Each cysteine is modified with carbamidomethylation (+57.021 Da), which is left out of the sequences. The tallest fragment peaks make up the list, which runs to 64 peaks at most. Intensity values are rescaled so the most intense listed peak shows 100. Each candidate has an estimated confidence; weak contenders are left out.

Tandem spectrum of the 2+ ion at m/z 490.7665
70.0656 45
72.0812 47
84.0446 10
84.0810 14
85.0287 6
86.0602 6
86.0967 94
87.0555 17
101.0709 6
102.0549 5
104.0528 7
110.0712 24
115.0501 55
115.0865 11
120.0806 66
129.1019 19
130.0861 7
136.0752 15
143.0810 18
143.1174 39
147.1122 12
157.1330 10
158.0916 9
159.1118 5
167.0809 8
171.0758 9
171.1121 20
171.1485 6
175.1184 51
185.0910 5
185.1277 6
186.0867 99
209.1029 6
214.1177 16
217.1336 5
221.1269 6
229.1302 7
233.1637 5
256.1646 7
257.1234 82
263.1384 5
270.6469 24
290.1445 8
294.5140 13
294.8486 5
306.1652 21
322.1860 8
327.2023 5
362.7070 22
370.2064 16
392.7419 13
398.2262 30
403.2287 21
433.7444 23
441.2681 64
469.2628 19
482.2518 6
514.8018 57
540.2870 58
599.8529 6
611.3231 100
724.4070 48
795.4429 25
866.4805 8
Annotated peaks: Imm-L/I 86.0967; a1 87.0555; Imm-H 110.0712; b1 115.0501; int AA-CO 115.0865; int AA 143.0810; int AL-CO 157.1330; a2 158.0916; y1 175.1184; int AL 185.1277; b2 186.0867; int AH 209.1029; a3 229.1302; int AAL 256.1646; b3 257.1234; y4^2+ 270.6469; y2 290.1445; y5^2+ 306.1652; int LAH 322.1860; int AALA 327.2023; y6^2+ 362.7070; b4 370.2064; y7^2+ 398.2262; y3 403.2287; y8^2+ 433.7444; parent-NH3^2+ 482.2518; y4 540.2870; y5 611.3231; y6 724.4070; y7 795.4429; y8 866.4805
Call: [+43.0058]-AAALAHLDR
Estimated confidence: 0.99
Calculated mass: 979.5199 Da; Measured neutral mass: 979.518 Da

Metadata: The sample was prepared from Homo sapiens. The sample: material: lung tissue; clinical group: adjacent non-malignant lung tissue; method: nanoLC-MS/MS, Q Exactive Plus, data-dependent, label-free. enzyme=trypsin. The spectra were recorded with HCD fragmentation.